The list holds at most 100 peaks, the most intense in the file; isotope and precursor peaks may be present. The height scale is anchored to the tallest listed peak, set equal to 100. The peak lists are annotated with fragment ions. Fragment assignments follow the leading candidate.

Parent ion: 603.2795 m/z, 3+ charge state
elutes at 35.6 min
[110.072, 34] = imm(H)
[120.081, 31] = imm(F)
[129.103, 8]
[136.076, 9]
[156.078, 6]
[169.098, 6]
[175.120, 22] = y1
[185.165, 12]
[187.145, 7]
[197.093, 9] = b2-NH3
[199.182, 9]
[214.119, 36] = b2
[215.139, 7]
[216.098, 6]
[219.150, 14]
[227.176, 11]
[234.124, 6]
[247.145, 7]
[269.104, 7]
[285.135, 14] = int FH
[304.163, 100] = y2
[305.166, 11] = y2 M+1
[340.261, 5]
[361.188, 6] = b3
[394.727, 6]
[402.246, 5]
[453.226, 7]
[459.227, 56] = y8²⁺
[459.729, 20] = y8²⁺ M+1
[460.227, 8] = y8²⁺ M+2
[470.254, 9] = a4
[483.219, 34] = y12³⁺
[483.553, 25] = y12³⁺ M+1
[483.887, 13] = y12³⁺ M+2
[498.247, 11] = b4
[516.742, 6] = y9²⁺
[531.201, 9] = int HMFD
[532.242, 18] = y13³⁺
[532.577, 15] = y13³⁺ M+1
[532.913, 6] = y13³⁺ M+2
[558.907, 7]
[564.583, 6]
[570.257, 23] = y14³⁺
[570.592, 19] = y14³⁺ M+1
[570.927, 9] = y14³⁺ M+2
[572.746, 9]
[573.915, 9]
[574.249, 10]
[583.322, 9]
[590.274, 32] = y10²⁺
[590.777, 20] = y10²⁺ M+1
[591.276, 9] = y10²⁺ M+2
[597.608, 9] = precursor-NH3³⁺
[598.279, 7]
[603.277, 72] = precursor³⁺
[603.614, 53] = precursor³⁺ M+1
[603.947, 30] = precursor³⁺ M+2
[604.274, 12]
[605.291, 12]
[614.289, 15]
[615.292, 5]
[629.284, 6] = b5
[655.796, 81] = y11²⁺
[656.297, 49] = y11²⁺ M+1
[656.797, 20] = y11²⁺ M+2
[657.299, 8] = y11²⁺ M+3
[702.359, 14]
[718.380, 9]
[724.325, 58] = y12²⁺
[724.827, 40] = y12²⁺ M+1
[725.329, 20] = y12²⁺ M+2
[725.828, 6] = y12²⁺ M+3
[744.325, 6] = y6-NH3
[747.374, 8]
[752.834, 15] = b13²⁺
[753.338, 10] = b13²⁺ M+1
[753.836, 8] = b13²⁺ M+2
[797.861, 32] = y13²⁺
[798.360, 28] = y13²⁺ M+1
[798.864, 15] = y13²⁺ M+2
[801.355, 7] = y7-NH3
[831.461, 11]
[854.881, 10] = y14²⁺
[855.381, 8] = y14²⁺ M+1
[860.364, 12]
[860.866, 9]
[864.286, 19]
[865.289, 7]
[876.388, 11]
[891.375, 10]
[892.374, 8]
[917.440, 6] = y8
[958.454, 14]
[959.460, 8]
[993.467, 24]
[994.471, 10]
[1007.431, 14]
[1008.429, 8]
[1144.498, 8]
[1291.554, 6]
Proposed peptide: VNFHMFDVGGQ(deam)RDER (confident, 99%)
Mods: deamidation on Q11 | Theoretical neutral mass: 1806.8108 Da | Mass error: +3.3 ppm | Precursor neutral mass: 1806.817 Da | Order not fixed by the main ion series: V8-D13

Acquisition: The sample was taken from Homo sapiens. The protein sample was treated with trypsin for digestion. Fragmentation type: HCD.